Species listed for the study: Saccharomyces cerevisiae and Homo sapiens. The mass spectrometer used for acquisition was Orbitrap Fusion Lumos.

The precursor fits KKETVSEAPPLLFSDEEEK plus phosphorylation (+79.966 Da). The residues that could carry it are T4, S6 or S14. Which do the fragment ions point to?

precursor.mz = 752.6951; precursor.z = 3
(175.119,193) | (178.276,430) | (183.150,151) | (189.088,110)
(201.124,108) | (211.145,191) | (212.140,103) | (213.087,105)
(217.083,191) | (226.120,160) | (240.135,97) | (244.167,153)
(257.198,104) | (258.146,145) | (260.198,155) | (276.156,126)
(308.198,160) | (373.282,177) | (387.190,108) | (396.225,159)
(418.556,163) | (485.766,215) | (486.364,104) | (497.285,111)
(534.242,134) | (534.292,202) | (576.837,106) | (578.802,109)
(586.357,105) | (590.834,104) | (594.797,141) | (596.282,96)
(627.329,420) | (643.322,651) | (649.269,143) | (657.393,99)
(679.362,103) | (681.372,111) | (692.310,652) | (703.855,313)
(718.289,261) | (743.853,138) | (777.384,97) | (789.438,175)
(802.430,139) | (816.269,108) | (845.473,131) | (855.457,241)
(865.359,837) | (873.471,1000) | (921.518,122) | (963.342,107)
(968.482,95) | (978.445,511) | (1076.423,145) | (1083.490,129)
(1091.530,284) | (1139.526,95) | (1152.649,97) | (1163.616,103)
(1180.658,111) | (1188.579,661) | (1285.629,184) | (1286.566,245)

A modification at S14 accounts for b9++ at 485.766, y11++ at 692.310 and b8 at 873.471, whereas one at S6 does not. S14 accounts for b9++ at 485.766, y11++ at 692.310 and b8 at 873.471, which T4 cannot do. The site is S14, and the peptide is written KKETVSEAPPLLFS(ph)DEEEK.

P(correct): 99%
Assigned peaks: 183.150 = PL-CO internal, 189.088 = SE-CO internal, 201.124 = TV internal, 211.145 = PL internal, 217.083 = SE internal, 257.198 = b2, 258.146 = y2-H2O, 276.156 = y2, 308.198 = PPL internal, 387.190 = y3-H2O, 485.766 = b9++, 534.242 = y4, 534.292 = b10++, 586.357 = b5, 590.834 = b11++, 594.797 = y10-H3PO4++, 643.322 = y11-H3PO4++, 649.269 = y5, 692.310 = y11++, 718.289 = y6-H3PO4, 802.430 = b7, 816.269 = y6, 845.473 = a8, 855.457 = b8-H2O, 865.359 = y7-H3PO4, 873.471 = b8, 963.342 = y7, 978.445 = y8-H3PO4, 1076.423 = y8, 1091.530 = y9-H3PO4, 1180.658 = b11, 1188.579 = y10-H3PO4, 1285.629 = y11-H3PO4, 1286.566 = y10